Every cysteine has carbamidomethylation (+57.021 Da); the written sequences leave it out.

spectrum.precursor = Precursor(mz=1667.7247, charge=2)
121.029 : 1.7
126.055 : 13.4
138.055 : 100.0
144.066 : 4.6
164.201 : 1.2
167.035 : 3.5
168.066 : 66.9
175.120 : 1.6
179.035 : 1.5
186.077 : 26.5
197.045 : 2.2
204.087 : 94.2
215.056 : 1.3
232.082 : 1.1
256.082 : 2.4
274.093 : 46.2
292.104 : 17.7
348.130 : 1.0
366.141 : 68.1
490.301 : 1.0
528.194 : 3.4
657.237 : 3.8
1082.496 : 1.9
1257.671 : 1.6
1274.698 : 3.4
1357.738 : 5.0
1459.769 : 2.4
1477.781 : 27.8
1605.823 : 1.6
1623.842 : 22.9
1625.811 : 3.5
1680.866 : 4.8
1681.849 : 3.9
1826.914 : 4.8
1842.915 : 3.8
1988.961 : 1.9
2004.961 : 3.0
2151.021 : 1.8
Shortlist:
1) EVIDTN[+2059.7349]LTTLR (0.90)
Formula: C133H224N20O77
Calculated monoisotopic mass: 3333.4227 Da
Precursor error: +3.6 ppm
Intensity explained: 91%
Cleavages seen: 2 of 10
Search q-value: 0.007
Protein: Laminin subunit alpha-3 (LAMA3, Q16787)
Residues: 2260-2270
Order not shown by the fragments: E1-L7, T8-L10
Interpreted peaks: {"ox HexNAc fragment": 138.055, "ox HexNAc fragment": 144.066, "ox HexNAc-2H2O": 168.066, "y1": 175.120, "ox HexNAc-H2O": 186.077, "ox HexNAc": 204.087, "ox NeuAc-H2O": 274.093, "ox NeuAc": 292.104, "ox HexHexNAc": 366.141, "y4": 490.301, "ox Hex2HexNAc": 528.194, "ox HexHexNAcNeuAc": 657.237, "Y0": 1274.698, "Y1": 1477.781, "Y1+Fuc": 1623.842, "Y2": 1680.866, "Y2+Fuc": 1826.914, "Y3": 1842.915, "Y4": 2004.961}

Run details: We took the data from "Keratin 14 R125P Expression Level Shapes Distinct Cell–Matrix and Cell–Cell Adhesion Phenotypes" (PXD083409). In terms of species, the sample is from Homo sapiens. Recorded for this sample: material: integrin adhesion complexes from keratinocytes; time: 72 h culture; extract: DTBP-crosslinked integrin adhesion complex isolation, in-gel trypsin digestion. Proteolysis was carried out with trypsin. MS used: Q Exactive HF.